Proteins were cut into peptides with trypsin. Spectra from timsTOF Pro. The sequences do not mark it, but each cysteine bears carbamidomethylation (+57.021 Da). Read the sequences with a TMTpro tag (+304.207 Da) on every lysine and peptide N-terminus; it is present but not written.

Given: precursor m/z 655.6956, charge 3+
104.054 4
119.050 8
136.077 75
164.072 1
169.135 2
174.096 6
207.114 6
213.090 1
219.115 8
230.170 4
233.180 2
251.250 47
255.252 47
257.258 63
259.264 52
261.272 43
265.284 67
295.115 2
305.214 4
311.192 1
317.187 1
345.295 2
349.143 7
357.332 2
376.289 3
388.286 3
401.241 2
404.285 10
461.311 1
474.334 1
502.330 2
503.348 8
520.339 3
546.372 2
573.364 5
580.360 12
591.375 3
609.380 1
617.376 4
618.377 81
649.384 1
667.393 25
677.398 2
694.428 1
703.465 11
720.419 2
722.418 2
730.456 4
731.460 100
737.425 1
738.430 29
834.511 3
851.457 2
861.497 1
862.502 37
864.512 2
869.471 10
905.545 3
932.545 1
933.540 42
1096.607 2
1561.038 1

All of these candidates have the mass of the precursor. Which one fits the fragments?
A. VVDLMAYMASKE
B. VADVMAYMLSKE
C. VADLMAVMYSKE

Option A: VVDLMAYMASKE.

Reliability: confident
Annotation: y2 +KE at 580.360; y3 +S at 667.393; y4 +A at 738.430; y5 +M at 869.471; b1 +V at 404.285; b2 +V at 503.348; b3 +D at 618.377; b4 +L at 731.460; b5 +M at 862.502; b6 +A at 933.540; b7 +Y at 1096.607; y3-H2O at 649.384; y4-H2O at 720.419; y5-H2O at 851.457; a1 at 376.289; a4 at 703.465; a5 at 834.511; a6 at 905.545; int. SK-H2O at 502.330; int. SK at 520.339; int. ASK-H2O at 573.364; int. ASK at 591.375; int. MASK at 722.418; imm(M) at 104.054; imm(Y) at 136.077; intact tag at 305.214